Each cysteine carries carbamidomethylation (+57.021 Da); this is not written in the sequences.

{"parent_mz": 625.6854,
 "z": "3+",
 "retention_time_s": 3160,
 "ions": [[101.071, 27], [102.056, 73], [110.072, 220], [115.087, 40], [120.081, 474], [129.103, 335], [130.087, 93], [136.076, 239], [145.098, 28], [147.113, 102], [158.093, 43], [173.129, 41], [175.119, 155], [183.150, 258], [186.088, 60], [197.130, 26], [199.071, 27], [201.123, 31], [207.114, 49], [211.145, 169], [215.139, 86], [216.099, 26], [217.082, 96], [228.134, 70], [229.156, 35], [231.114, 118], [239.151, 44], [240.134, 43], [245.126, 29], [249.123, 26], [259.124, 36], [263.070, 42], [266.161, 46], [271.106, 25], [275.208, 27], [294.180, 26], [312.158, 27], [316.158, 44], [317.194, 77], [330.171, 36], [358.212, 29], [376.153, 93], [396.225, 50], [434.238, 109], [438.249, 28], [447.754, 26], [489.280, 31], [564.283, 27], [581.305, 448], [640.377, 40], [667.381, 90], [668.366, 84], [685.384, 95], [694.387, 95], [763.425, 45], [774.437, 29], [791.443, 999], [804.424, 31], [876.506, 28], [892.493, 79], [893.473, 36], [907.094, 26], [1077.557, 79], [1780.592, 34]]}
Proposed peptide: QKVSEIINATPIFTASR (0.99)
Mods: none
Elemental formula: C83H139N23O26
Calculated monoisotopic mass: 1874.0262 Da
Error: +4.4 ppm
Explained intensity: 64%
Cleavages seen: 7 of 16
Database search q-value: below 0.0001
Neutral mass: 1874.034 Da
Fragment annotation: y1 (175.119) | y4 (434.238) | y5 (581.305) | y6 (694.387) | y7 (791.443) | y7++ (396.225) | y8 (892.493) | b6 (685.384) | y1-NH3 (158.093) | y2-NH3 (245.126) | y5-NH3 (564.283) | b2-H2O (239.151) | b2-NH3 (240.134) | b6-H2O (667.381) | b6-NH3 (668.366) | b8-H2O++ (447.754) | b14-NH3++ (763.425) | a1 (101.071) | internal PI-CO (183.150) | internal NA (186.088) | internal SE-H2O (199.071) | internal PI (211.145) | internal SE (217.082) | internal IN (228.134) | internal FT-H2O (231.114) | internal FT (249.123) | internal PIF (358.212) | imm. E (102.056) | imm. F (120.081)

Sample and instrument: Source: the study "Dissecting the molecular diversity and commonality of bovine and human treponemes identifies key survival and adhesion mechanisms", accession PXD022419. Sample details: material: cell pellet. Digestion of the proteins employed trypsin. Mass spectrometer: Q Exactive.